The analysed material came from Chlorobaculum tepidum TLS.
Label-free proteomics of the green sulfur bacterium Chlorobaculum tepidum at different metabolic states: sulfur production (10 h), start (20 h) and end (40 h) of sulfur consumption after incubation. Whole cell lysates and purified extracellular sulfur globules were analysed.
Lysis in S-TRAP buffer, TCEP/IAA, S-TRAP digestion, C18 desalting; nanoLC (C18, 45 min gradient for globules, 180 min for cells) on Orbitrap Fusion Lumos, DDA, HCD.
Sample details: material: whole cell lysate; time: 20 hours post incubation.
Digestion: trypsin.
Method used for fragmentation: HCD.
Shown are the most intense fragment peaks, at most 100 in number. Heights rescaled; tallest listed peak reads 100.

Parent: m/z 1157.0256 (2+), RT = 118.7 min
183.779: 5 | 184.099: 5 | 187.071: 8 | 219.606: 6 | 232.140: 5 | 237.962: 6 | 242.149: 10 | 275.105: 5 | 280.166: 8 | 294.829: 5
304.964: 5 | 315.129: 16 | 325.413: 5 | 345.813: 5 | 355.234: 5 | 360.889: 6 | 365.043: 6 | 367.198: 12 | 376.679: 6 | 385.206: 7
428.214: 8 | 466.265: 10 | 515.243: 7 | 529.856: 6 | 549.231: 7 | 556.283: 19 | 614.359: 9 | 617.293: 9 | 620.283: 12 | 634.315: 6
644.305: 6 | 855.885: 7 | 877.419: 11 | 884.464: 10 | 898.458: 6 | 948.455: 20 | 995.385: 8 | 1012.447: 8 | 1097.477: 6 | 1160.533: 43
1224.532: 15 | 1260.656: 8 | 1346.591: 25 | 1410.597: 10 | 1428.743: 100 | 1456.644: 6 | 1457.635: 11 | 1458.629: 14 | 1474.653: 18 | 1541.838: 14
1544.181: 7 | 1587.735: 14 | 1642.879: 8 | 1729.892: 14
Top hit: FSGEQLIQGEPDASSFPSGGM(ox)R (prob. 0.60); alternatively none of these (prob. 0.40)
Labelled peaks:
| m/z | ion |
|---|---|
| 620.283 | y6 |
| 1012.447 | y10 |
| 1224.532 | y12 |
| 1410.597 | y14 |
| 549.231 | b5 |
| 556.283 | y6-CH4SO |
| 877.419 | y9-CH4SO |
| 948.455 | y10-CH4SO |
| 1160.533 | y12-CH4SO |
| 1346.591 | y14-CH4SO |
| 1474.653 | y15-CH4SO |
| 1587.735 | y16-CH4SO |
| 644.305 | b6-H2O |
Apparently also in the isolation window: SPLSVTSTLPASASVNTSPQTIR (2+), giving b4 385.206, y5 614.359, y12 1260.656, y14 1428.743, y15 1541.838, y16 1642.879